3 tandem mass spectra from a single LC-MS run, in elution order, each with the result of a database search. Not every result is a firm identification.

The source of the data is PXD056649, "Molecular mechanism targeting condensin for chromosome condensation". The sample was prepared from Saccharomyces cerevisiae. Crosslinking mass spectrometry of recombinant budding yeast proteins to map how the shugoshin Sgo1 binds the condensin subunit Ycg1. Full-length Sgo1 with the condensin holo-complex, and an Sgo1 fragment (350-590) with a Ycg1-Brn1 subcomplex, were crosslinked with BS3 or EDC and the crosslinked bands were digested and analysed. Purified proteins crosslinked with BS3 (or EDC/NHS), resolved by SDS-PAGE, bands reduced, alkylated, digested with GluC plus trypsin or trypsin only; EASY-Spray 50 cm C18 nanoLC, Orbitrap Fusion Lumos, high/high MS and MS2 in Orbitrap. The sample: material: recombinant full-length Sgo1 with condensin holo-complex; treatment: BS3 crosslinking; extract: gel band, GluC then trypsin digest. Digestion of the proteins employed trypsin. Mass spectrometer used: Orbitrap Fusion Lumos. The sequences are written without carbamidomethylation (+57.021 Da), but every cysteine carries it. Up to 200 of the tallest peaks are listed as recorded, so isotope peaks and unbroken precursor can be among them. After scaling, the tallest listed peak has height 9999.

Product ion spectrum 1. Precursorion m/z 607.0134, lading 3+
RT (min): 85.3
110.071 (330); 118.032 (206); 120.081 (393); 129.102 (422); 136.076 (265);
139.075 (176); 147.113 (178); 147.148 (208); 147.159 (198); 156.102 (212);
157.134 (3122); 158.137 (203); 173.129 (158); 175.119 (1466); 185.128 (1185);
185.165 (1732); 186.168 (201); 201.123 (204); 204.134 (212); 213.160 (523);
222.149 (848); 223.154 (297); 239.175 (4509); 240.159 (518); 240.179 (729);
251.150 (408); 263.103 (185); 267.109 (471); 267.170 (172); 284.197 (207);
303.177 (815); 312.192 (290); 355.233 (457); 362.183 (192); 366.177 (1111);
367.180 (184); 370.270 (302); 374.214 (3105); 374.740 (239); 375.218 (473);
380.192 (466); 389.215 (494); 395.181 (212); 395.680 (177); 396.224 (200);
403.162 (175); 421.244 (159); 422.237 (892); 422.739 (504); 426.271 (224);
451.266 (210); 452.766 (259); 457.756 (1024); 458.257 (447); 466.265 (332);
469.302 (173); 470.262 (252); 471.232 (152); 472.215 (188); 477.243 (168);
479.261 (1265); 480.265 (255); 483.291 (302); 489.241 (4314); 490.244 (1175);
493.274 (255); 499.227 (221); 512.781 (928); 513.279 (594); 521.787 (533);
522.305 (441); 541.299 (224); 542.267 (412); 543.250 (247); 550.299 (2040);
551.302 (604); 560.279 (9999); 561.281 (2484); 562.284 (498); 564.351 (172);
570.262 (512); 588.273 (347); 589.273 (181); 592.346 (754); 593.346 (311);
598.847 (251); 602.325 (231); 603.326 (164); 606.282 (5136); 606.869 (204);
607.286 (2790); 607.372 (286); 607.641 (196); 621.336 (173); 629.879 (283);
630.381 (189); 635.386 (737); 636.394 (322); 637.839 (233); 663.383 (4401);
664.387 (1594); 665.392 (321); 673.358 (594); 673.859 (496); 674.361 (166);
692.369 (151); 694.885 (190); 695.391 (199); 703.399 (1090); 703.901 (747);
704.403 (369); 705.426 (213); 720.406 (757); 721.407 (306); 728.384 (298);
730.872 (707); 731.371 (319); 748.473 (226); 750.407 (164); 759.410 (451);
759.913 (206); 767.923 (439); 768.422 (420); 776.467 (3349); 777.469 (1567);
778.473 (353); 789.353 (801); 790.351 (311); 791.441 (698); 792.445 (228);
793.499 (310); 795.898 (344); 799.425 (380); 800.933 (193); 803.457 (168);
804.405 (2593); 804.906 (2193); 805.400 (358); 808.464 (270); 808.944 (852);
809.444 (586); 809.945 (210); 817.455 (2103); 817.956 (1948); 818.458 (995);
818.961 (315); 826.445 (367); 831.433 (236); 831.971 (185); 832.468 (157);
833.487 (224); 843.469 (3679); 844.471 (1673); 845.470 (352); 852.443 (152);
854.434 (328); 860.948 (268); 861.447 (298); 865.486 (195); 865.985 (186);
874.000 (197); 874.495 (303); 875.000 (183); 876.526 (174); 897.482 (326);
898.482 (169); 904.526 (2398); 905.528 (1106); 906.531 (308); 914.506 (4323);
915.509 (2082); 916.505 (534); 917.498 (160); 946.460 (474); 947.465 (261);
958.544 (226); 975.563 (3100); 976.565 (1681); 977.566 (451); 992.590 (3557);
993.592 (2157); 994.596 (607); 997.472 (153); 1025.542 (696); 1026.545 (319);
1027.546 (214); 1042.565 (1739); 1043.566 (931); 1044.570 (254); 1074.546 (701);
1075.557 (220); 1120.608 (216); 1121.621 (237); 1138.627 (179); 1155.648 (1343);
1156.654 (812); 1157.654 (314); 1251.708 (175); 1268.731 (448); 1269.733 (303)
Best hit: AIVEHYIRDKYILGK via the M+1 peak
How sure: toss-up, 55%
Close rivals: none
What each peak is: 992.59 (y8), 157.13 (a2), 975.56 (y8-NH3), 993.59 (y8 13C), 817.46 (y13 2+), 550.30 (b5), 817.96 (y13 2+ 13C), 976.57 (y8-NH3 13C), 479.26 (internal IVEH), 185.13 (b2), 366.18 (internal VEH), 703.40 (y11 2+), 818.46 (y13 2+ 13C2), 808.94 (y13-NH3 2+), 703.90 (y11 2+ 13C), 994.60 (y8 13C2), 551.30 (b5 13C), 809.44 (y13-NH3 2+ 13C), 759.41 (y12-NH3 2+), 977.57 (y8-NH3 13C2), 1268.73 (y10), 522.31 (a5), 767.92 (y12 2+), 129.10 (y1-H2O), 768.42 (y12 2+ 13C), 704.40 (y11 2+ 13C2), 826.45 (b7), 110.07 (imm. H), 818.96 (y13 2+ 13C3), 874.50 (y14 2+ 13C), 1269.73 (y10 13C), 136.08 (imm. Y), 480.27 (internal IVEH 13C), 204.13 (y2), 809.95 (y13-NH3 2+ 13C2), 284.20 (b3), 759.91 (y12-NH3 2+ 13C), 158.14 (a2 13C), 695.39 (y11-NH3 2+ 13C), 874.00 (y14 2+), 865.49 (y14-NH3 2+), 694.89 (y11-NH3 2+), 865.99 (y14-NH3 2+ 13C), 367.18 (internal VEH 13C), 875.00 (y14 2+ 13C2), 147.11 (y1), 1251.71 (y10-NH3)

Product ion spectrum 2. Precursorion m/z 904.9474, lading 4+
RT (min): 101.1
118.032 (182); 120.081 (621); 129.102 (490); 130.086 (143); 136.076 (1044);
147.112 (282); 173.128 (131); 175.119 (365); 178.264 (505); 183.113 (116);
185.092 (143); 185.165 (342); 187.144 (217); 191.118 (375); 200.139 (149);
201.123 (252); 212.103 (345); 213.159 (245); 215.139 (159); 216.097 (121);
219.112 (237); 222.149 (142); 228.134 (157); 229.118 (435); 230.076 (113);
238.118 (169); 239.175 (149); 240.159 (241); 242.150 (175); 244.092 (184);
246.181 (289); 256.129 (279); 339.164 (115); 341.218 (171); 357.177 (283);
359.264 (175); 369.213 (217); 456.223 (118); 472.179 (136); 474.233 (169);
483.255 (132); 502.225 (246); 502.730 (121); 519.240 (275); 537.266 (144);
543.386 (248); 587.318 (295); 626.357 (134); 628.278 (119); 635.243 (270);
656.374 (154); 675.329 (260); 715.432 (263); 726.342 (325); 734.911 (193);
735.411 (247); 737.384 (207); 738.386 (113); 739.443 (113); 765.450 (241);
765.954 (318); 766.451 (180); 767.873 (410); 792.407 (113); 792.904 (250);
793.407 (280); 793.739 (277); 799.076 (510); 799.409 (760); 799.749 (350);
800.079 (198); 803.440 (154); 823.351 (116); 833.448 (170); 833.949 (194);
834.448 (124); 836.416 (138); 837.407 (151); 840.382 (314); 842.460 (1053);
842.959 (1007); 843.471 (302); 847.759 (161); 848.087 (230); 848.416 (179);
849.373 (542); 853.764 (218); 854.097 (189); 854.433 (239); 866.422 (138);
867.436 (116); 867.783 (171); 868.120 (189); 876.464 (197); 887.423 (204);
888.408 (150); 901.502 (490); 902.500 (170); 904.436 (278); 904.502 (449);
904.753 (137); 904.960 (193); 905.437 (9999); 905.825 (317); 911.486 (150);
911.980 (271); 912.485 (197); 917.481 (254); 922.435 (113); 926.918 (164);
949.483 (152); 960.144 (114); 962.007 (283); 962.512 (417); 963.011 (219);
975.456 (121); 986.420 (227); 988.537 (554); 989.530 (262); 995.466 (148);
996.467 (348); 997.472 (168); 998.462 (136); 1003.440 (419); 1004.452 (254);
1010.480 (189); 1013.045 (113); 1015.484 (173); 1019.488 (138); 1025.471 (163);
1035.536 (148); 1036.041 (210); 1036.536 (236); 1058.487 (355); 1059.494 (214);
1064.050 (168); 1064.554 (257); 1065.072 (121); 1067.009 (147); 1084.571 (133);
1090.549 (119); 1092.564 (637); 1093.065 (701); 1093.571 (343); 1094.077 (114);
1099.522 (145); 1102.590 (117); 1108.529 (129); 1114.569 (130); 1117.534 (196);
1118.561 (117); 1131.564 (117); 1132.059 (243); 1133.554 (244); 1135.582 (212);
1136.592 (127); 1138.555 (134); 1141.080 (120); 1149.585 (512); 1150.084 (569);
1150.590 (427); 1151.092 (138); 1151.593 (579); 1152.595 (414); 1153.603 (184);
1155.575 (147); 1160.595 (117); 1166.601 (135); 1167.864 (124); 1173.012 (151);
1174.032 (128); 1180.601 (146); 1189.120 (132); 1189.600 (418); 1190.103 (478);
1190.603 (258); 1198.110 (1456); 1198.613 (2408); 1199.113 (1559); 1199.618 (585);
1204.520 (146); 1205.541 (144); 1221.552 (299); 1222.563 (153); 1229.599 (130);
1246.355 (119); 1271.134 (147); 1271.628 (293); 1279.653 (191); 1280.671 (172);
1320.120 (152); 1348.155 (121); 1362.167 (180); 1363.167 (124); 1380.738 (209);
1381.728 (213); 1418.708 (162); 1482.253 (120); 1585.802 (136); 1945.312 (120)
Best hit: AFPSAINQDNYPNGGFTAEQITKYSGEGDLAIVK via the M+1 peak
How sure: near certain, 99%
Close rivals: none
Matched intensity: 41%; Backbone bonds with an ion: 20 of 33; From protein: Glutamyl endopeptidase (sspA, P0C1U8)
What each peak is: 1198.61 (y23 2+ 13C), 1199.11 (y23 2+ 13C2), 1198.11 (y23 2+), 136.08 (imm. Y), 799.41 (y23 3+ 13C), 1093.07 (y21 2+ 13C), 1092.56 (y21 2+), 120.08 (imm. F), 1199.62 (y23 2+ 13C3), 1151.59 (y11), 1150.08 (y22 2+ 13C), 988.54 (y10), 1149.59 (y22 2+), 799.08 (y23 3+), 129.10 (y1-H2O), 901.50 (y9), 1190.10 (y23-NH3 2+ 13C), 1150.59 (y22 2+ 13C2), 1189.60 (y23-NH3 2+), 962.51 (y18 2+ 13C), 1152.60 (y11 13C), 191.12 (a2), 1058.49 (b10), 799.75 (y23 3+ 13C2), 1093.57 (y21 2+ 13C2), 1221.55 (b11), 587.32 (b6), 1271.63 (y24-NH3 2+ 13C), 246.18 (y2), 357.18 (internal GDLA), 962.01 (y18 2+), 147.11 (y1), 256.13 (internal PSA), 911.98 (y17 2+ 13C), 715.43 (y7), 1190.60 (y23-NH3 2+ 13C2), 1064.55 (y20 2+ 13C), 543.39 (y5), 219.11 (b2), 1036.54 (y19 2+ 13C2), 963.01 (y18 2+ 13C2), 369.21 (internal PSAI), 1059.49 (b10 13C), 1036.04 (y19 2+ 13C), 1380.74 (y13), 800.08 (y23 3+ 13C3), 912.49 (y17 2+ 13C2), 1279.65 (y24 2+), 1010.48 (y28 3+), 1153.60 (y11 13C2), 244.09 (internal GEG), 359.26 (y3), 902.50 (y9 13C), 238.12 (internal PSA-H2O), 474.23 (b5), 1064.05 (y20 2+), 1222.56 (b11 13C), 911.49 (y17 2+), 1035.54 (y19 2+), 1271.13 (y24-NH3 2+), 1204.52 (b11-NH3), 130.09 (y1-NH3), 1151.09 (y22 2+ 13C3), 472.18 (internal NQDN), 483.26 (internal PSAIN), 1141.08 (y22-NH3 2+), 456.22 (b5-H2O), 1094.08 (y21 2+ 13C3)

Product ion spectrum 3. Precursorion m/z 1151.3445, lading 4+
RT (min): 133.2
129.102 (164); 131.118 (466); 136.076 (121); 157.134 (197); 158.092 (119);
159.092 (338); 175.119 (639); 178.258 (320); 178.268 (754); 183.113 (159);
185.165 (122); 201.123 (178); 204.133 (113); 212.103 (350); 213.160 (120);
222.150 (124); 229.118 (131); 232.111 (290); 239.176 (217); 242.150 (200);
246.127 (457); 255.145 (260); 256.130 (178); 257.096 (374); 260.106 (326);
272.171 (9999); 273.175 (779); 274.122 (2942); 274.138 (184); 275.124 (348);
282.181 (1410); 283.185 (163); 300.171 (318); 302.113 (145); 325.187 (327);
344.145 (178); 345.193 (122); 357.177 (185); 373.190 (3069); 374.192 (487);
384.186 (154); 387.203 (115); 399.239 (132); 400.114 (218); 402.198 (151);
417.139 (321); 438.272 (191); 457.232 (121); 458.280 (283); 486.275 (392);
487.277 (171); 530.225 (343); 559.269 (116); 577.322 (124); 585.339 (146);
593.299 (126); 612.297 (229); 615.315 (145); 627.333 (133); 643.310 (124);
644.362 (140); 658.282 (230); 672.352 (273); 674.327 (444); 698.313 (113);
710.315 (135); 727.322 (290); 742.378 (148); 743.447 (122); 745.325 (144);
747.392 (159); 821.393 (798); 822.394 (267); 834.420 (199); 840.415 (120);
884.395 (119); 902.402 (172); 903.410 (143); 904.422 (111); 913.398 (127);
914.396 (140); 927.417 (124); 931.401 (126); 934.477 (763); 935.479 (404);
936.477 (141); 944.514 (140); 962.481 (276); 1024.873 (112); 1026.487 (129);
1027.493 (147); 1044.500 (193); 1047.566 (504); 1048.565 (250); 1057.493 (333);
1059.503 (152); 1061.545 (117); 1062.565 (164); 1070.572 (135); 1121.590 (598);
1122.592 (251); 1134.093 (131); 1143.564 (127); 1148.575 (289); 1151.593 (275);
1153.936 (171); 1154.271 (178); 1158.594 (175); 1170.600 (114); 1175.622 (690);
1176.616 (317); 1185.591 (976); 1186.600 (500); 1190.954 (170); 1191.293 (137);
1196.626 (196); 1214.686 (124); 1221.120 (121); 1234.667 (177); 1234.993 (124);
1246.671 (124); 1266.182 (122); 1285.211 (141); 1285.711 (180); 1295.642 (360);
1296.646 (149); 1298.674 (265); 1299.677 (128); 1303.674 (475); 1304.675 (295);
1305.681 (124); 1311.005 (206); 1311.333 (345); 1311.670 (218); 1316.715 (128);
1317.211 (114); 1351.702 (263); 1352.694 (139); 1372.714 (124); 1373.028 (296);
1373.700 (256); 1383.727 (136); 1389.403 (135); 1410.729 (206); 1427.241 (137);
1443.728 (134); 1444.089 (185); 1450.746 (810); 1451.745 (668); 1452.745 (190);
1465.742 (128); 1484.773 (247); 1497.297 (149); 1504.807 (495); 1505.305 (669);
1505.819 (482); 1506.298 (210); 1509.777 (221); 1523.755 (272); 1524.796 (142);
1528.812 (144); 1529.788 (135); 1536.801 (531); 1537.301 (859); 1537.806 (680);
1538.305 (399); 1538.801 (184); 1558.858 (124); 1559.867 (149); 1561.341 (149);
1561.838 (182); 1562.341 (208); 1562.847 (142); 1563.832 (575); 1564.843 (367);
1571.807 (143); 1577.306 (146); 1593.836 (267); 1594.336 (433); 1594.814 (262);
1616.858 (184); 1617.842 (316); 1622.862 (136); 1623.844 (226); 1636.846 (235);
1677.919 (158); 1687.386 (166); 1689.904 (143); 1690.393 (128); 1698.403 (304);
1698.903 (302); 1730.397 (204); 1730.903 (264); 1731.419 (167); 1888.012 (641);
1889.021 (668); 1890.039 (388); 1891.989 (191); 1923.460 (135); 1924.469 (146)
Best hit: LCVLWDDLQSSVIPEVDREAM(+15.99)LKPNIIFQQLLFWTDPR via the M+1 peak
How sure: very likely, 90%
Close rivals: none
Matched intensity: 61%; Backbone bonds with an ion: 19 of 37; From protein: Condensin complex subunit 3 (YCG1, Q06680)
What each peak is: 272.17 (y2), 373.19 (b3), 274.12 (b2), 1537.30 (y25 2+ 13C), 1450.75 (y11), 821.39 (y6), 273.18 (y2 13C), 934.48 (y7), 1175.62 (y9), 1537.81 (y25 2+ 13C2), 1505.31 (y25-CH4SO 2+ 13C), 1889.02 (y15 13C), 1451.75 (y11 13C), 1888.01 (y15), 175.12 (y1), 1563.83 (y12), 1536.80 (y25 2+), 1047.57 (y8), 1504.81 (y25-CH4SO 2+), 374.19 (b3 13C), 1505.82 (y25-CH4SO 2+ 13C2), 1303.67 (y10), 246.13 (a2), 674.33 (y5), 935.48 (y7 13C), 1538.31 (y25 2+ 13C3), 486.28 (b4), 1890.04 (y15 13C2), 1564.84 (y12 13C), 212.10 (internal PN), 275.12 (b2 13C), 530.23 (internal LWDD), 159.09 (imm. W), 325.19 (internal PNI), 260.11 (internal CV), 417.14 (internal WDD), 300.17 (internal LW), 1176.62 (y9 13C), 1304.68 (y10 13C), 232.11 (internal CV-CO), 458.28 (a4), 672.35 (b5), 822.39 (y6 13C), 255.15 (y2-NH3), 1048.57 (y8 13C), 242.15 (internal LQ), 438.27 (internal PNII), 1452.75 (y11 13C2), 357.18 (internal DLQ), 274.14 (internal SSV), 344.15 (internal DDL), 256.13 (internal SSV-H2O), 201.12 (internal DL-CO), 1158.59 (y9-NH3), 902.40 (b7), 487.28 (b4 13C), 1062.57 (y26 3+), 402.20 (y6-H2O 2+), 585.34 (internal PNIIF), 302.11 (internal WD), 903.41 (b7 13C), 936.48 (y7 13C2), 944.51 (y15 2+), 644.36 (a5), 399.24 (internal VLW), 229.12 (internal DL), 1316.72 (y21 2+), 1305.68 (y10 13C2), 185.17 (internal VL-CO), 345.19 (a3), 213.16 (internal VL), 158.09 (y1-NH3), 884.40 (b7-H2O), 559.27 (internal CVLW), 1317.21 (y21 2+ 13C), 1024.87 (y25 3+)